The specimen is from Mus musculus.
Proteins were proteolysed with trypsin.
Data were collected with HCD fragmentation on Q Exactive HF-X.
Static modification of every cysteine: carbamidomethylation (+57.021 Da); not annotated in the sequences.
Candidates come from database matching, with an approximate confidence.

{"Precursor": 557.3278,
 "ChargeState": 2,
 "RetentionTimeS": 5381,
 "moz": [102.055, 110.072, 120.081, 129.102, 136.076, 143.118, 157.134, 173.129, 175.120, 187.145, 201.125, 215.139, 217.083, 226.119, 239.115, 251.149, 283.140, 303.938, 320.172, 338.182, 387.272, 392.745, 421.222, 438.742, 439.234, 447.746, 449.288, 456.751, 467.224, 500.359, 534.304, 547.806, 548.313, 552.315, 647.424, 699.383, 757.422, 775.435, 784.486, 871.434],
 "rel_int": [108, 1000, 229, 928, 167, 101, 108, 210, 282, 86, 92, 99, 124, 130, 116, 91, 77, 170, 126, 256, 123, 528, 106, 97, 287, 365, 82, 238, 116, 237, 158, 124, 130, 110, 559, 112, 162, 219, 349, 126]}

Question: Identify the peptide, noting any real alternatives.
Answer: DTLHFLVLR (almost certain, 99%)

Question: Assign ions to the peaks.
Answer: {"175.12": "y1", "387.27": "y3", "500.36": "y4", "647.42": "y5", "784.49": "y6", "392.75": "y6++", "449.29": "y7++", "217.08": "b2", "467.22": "b4", "439.23": "a4", "187.15": "TL-CO internal", "215.14": "TL internal", "251.15": "LH internal", "110.07": "imm(H)", "120.08": "imm(F)"}

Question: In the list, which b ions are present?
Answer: b2 and b4.